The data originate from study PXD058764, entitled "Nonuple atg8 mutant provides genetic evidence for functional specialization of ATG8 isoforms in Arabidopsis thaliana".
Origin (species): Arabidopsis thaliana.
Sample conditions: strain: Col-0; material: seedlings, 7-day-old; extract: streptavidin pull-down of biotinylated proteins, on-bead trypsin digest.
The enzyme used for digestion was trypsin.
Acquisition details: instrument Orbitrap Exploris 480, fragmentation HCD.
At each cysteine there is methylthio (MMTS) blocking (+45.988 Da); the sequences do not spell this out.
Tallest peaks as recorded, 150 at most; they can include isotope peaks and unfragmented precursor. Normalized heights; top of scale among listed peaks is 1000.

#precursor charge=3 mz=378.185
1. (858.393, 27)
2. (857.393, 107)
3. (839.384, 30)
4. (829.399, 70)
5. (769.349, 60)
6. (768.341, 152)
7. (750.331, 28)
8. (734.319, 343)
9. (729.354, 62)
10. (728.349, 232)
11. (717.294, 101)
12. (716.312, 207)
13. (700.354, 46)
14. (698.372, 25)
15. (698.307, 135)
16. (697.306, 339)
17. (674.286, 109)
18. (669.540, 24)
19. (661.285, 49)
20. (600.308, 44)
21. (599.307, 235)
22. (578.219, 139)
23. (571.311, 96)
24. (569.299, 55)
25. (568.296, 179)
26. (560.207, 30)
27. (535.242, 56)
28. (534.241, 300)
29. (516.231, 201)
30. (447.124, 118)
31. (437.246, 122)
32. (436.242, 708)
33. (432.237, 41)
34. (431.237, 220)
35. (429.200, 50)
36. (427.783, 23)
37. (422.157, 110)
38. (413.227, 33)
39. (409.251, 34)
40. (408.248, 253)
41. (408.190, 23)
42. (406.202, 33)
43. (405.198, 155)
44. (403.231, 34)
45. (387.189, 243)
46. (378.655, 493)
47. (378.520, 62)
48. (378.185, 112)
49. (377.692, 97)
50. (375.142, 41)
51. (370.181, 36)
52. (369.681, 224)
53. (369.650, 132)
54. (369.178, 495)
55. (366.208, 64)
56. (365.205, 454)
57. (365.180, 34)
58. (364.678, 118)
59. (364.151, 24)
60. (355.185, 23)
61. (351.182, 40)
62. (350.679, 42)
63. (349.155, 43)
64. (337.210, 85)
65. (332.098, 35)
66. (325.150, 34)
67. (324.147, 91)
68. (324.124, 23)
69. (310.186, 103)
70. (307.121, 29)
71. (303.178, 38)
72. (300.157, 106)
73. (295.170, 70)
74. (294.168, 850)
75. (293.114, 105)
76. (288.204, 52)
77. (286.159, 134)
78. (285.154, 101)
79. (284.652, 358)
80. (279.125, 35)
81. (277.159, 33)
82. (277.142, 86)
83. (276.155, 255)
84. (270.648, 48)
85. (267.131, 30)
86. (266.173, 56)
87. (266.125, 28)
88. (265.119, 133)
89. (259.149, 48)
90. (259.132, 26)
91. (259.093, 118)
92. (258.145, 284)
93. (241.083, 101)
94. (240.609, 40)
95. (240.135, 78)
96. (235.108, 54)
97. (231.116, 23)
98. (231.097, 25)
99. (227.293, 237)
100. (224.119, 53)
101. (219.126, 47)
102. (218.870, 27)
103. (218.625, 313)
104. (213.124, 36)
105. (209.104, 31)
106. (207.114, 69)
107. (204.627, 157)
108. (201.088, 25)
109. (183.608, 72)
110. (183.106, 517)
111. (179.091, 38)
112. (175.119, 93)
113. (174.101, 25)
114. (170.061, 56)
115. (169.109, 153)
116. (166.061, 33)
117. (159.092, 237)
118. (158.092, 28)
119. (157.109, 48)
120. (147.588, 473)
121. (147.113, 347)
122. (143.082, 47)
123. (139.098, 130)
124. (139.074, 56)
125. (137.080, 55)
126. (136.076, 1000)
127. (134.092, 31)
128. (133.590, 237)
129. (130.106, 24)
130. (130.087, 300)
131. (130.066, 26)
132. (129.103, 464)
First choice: RHAAYEEEK
Estimated confidence: 0.99
Molecular formula: C48H73N15O17
Calculated monoisotopic mass: 1131.5309 Da
Backbone bonds with an ion: 7 of 8
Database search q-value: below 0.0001
Order not fixed by the main ion series: R1-H2
Interpreted peaks: 147.113 is y1 | 276.155 is y2 | 405.198 is y3 | 534.241 is y4 | 697.306 is y5 | 349.155 is y5²⁺ | 768.341 is y6 | 839.384 is y7 | 294.168 is b2 | 147.588 is b2²⁺ | 365.205 is b3 | 183.106 is b3²⁺ | 436.242 is b4 | 218.625 is b4²⁺ | 599.307 is b5 | 300.157 is b5²⁺ | 728.349 is b6 | 364.678 is b6²⁺ | 857.393 is b7 | 429.200 is b7²⁺ | 129.103 is y1-H2O | 130.087 is y1-NH3 | 258.145 is y2-H2O | 259.132 is y2-NH3 | 130.066 is y2-NH3²⁺ | 387.189 is y3-H2O | 516.231 is y4-H2O | 750.331 is y6-H2O | 277.142 is b2-NH3 | 139.074 is b2-NH3²⁺ | 174.101 is b3-H2O²⁺ | 266.173 is a2 | 337.210 is a3 | 408.248 is a4 | 571.311 is a5 | 700.354 is a6 | 829.399 is a7 | 378.185 is precursor³⁺ | 143.082 is int AA | 207.114 is int AY-CO | 209.104 is int HA | 231.097 is int EE-CO | 235.108 is int AY | 241.083 is int EE-H2O | 259.093 is int EE | 265.119 is int YE-CO | 293.114 is int YE | 364.151 is int AYE | 422.157 is int YEE | 136.076 is imm Y | 130.106 is y1-H2O+i | 137.080 is imm Y+i | 183.608 is b3²⁺+i | 219.126 is b4²⁺+i | 259.149 is y2-H2O+i | 277.159 is y2+i | 295.170 is b2+i | 365.180 is b6²⁺+i | 366.208 is b3+i | 378.520 is precursor³⁺+i | 406.202 is y3+i | 409.251 is a4+i | 437.246 is b4+i | 535.242 is y4+i | 600.308 is b5+i | 698.307 is y5+i | 729.354 is b6+i | 769.349 is y6+i | 858.393 is b7+i